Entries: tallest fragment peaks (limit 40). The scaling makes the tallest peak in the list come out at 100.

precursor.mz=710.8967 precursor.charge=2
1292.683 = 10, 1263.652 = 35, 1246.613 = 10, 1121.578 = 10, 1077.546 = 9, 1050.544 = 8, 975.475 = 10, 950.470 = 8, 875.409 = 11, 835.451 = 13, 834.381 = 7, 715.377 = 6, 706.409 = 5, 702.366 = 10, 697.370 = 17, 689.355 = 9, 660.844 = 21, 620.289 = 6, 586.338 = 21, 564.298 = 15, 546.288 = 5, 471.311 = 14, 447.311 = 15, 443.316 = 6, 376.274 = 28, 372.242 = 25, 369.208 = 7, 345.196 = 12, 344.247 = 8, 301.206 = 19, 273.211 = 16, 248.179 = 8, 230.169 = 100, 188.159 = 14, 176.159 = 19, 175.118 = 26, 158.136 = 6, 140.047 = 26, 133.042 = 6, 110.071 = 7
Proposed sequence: (+229.16)-AAVDEC(+57.02)VAK(+229.16) (confidence 99%)
PTMs: a TMT 6/10/11-plex tag on the N-terminus, carbamidomethylation on C6 and a TMT 6/10/11-plex tag on K9 | Monoisotopic mass: 1419.7797 Da | Backbone bonds with an ion: 8 of 8 | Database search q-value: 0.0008 | Measured neutral mass: 1419.779 Da
Peaks accounted for:
- y_1, 376.274
- y_2, 447.311
- y_4, 706.409
- y_5, 835.451
- y_6, 950.470
- b_1, 301.206
- b_2, 372.242
- b_3, 471.311
- b_4, 586.338
- b_5, 715.377
- b_6, 875.409
- y_4-NH3²⁺, 345.196
- b_5-H2O, 697.370
- a_1, 273.211
- a_2, 344.247
- a_3, 443.316
- imm. C(cam), 133.042
- whole tag, 230.169

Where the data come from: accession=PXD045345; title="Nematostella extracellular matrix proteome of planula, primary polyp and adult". Material from Nematostella vectensis was analysed. Sample details: material: decellularized mesoglea (extracellular matrix). Digest: trypsin. Run on Q Exactive.